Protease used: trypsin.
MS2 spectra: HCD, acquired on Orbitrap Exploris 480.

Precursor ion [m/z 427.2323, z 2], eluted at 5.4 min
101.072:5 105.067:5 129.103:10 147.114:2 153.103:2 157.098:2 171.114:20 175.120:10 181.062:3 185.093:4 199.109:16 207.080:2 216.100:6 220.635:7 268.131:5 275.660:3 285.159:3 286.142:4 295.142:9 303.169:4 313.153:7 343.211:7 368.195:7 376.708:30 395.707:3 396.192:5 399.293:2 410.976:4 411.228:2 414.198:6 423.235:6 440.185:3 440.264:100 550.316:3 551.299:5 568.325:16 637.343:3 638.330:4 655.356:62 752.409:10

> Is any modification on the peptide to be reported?
No, none.

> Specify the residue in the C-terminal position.
That is arginine (R).

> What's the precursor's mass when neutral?
852.450 Da, where the mass equals 2 times (m/z − 1.00728).

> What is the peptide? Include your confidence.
{"TPSQPPAR": "near certain"}

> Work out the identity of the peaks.
- 440.264: y4
- 655.356: y6
- 376.708: y7++
- 171.114: a2
- 568.325: y5
- 199.109: b2
- 752.409: y7
- 175.120: y1
- 295.142: internal PSQ-H2O
- 313.153: internal PSQ
- 220.635: y4++
- 368.195: y7-NH3++
- 343.211: y3
- 423.235: y4-NH3
- 414.198: b4
- 216.100: internal SQ
- 396.192: b4-H2O
- 551.299: y5-NH3
- 268.131: b3-H2O
- 101.072: Q immonium
- 638.330: y6-NH3
- 185.093: internal PS
- 286.142: b3
- 637.343: y6-H2O
- 157.098: internal PS-CO

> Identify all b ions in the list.
b2, b3 and b4.